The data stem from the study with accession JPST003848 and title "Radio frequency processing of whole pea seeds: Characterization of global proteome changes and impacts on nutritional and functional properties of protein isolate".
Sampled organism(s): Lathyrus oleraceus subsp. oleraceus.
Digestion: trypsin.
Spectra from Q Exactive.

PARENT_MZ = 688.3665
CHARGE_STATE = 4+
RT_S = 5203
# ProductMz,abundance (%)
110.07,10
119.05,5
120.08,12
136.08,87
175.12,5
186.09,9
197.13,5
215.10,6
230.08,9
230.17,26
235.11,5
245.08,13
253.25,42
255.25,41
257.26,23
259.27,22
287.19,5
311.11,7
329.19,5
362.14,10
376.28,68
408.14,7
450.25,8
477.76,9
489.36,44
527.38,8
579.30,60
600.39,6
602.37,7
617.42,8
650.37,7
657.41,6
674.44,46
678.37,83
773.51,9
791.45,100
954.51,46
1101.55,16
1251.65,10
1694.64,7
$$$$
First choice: [+229.1629]-GYEVIYM[+15.9949]VDAIDEYAVGQLK[+229.1629]
Match confidence: low, 50%
Other contenders: [+229.1629]-GYEVLYM[+15.9949]VDAIDEYAVGQLK[+229.1629], low, 50%
Mass alone cannot separate the I and L versions.
Observed mass: 2749.437 Da
What each peak is, assuming the first: 376.28 y1; 489.36 y2; 617.42 y3; 674.44 y4; 773.51 y5; 287.19 b1; 450.25 b2; 579.30 b3; 678.37 b4; 791.45 b5; 954.51 b6; 1101.55 b7; 600.39 y3-NH3; 657.41 y4-NH3; 1251.65 b9-CH4SO; 650.37 a4; 186.09 int. GQ; 215.10 int. VD; 235.11 int. YA; 245.08 int. DE; 311.11 int. YM[+15.9949]; 362.14 int. M[+15.9949]VD; 408.14 int. DEY; 136.08 immonium Y; 230.17 intact tag